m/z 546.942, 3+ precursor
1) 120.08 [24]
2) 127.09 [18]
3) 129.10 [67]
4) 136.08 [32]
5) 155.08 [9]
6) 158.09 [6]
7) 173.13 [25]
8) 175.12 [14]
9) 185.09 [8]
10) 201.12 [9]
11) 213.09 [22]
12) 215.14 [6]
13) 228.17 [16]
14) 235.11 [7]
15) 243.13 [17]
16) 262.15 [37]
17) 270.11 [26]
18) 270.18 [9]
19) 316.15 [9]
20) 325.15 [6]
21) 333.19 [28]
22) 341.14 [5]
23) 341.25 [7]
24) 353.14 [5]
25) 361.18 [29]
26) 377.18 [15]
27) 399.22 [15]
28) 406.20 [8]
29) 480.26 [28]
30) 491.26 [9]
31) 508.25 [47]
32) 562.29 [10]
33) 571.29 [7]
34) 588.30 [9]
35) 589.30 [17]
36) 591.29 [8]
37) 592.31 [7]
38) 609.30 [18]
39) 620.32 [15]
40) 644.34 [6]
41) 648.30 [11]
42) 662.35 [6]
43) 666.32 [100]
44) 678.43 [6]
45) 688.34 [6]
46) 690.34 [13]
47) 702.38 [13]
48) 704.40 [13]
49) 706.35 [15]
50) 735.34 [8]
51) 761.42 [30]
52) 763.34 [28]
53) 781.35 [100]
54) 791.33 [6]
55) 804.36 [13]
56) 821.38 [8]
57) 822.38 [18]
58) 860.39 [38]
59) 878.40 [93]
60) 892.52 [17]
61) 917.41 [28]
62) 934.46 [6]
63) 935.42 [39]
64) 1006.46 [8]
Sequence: VKIEYAGPDGTFGT[Formyl]R (prob. 0.50) or VKIEYAGPDGT[Formyl]FGTR (prob. 0.35)
Observed mass: 1637.804 Da
Fragment annotation, assuming the first:
  666.32 y6
  781.35 y7
  878.40 y8
  508.25 y4
  935.42 y9
  860.39 y8-H2O
  136.08 Y immonium
  761.42 b7
  361.18 y3
  917.41 y9-H2O
  763.34 y7-H2O
  270.11 int(GPD)
  120.08 F immonium
  213.09 int(PD)
  609.30 y5
  127.09 int(GP-CO)
  243.13 int(IE)
  228.17 b2
  175.12 y1
  704.40 b6
  648.30 y6-H2O
  155.08 int(GP)
  591.29 y5-H2O
  1006.46 y10
  406.20 int(IEY)
  185.09 int(PD-CO)
  235.11 int(YA)
  341.25 b3
  325.15 y6-NH3²⁺
  215.14 int(IE-CO)
  158.09 y1-NH3
  341.14 int(AGPD)

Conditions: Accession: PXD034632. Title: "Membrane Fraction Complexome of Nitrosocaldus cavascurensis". Organism(s): Candidatus Nitrosocaldus cavascurensis. Experimental condition: material: cell membrane fraction; medium: freshwater medium with 1 mM ammonium chloride and 1 mM pyruvate; setting: bioreactor batch culture at 68 °C, pH 7.0; extract: n-dodecyl-beta-D-maltoside solubilized membrane proteins, blue-native PAGE gel bands. Proteolytic enzyme: trypsin. Measurements were performed with Q Exactive HF as the instrument. Charge deconvolution was applied to those fragments whose charge was readable.